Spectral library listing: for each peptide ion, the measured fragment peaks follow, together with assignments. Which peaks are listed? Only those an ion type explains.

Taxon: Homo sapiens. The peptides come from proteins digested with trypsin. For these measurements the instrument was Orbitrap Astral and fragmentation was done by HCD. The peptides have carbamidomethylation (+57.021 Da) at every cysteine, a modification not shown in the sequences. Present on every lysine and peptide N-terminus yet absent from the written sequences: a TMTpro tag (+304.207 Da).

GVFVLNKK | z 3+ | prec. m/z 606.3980
120.08 <19> = imm F, 305.21 <45> = whole tag, 362.24 <40> = b1, 433.31 <22> = a2, 442.31 <13> = y2++,
451.32 <100> = y1, 461.30 <68> = b2, 499.33 <11> = y3++, 580.38 <16> = a3, 600.73 <44> = precursor-NH3+++,
608.37 <48> = b3, 707.44 <66> = b4, 728.48 <26> = y7++, 820.52 <47> = b5, 997.66 <28> = y3,
1110.74 <27> = y4, 1209.81 <33> = y5
Confidence: confident

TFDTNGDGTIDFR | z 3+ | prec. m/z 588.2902
112.09 <3> = imm R-NH3, 120.08 <30> = imm F, 158.09 <6> = y1-NH3, 172.07 <6> = int NG, 175.12 <17> = y1,
189.09 <8> = int DT-CO, 198.09 <4> = int TN-H2O, 199.07 <5> = int DT-H2O, 216.10 <4> = int TN, 217.08 <8> = int DT,
235.11 <4> = int FD-CO, 263.10 <3> = int FD, 305.16 <11> = y2-NH3, 305.21 <4> = whole tag, 322.19 <100> = y2,
406.26 <33> = b1, 437.21 <14> = y3, 525.34 <4> = a2, 550.30 <15> = y4, 553.33 <24> = b2,
582.29 <3> = precursor-H2O+++, 651.35 <7> = y5, 668.36 <62> = b3, 690.35 <8> = y6-H2O, 691.34 <3> = y6-NH3,
708.37 <33> = y6, 741.41 <3> = a4, 751.39 <8> = b4-H2O, 769.40 <12> = b4, 805.38 <3> = y7-H2O,
823.39 <8> = y7, 862.41 <3> = y8-H2O, 880.42 <15> = y8, 994.46 <3> = y9
Confidence: confident